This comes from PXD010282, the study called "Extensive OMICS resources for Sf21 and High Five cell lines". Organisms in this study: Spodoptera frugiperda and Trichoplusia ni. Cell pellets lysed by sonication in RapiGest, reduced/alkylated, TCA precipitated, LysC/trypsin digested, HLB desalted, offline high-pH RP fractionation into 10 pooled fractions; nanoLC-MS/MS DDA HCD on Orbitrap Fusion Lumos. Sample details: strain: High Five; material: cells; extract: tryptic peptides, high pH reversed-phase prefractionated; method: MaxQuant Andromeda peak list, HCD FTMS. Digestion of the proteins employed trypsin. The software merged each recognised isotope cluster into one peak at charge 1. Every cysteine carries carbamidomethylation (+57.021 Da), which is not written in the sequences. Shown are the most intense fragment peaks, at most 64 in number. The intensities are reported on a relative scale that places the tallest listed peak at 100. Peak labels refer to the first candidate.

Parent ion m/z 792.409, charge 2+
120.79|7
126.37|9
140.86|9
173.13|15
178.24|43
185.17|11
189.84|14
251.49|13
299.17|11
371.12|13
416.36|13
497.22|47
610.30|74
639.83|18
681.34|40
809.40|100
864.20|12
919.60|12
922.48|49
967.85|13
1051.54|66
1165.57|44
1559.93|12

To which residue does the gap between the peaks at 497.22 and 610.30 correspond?
Subtraction gives 113.08, which matches the residue mass of leucine or isoleucine (L/I) (113.08).

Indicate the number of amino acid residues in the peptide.
It has 14 residues.

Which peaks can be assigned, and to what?
497.22,b4
610.30,b5
639.83,b11++
681.34,b6
809.40,b7
922.48,b8
1165.57,b10

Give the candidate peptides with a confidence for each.
HMDLIAQLENISLS
Chance of being right: 0.99
Alternatives: n/a

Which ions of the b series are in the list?
b4, b5, b6, b7, b8, b10 and b11.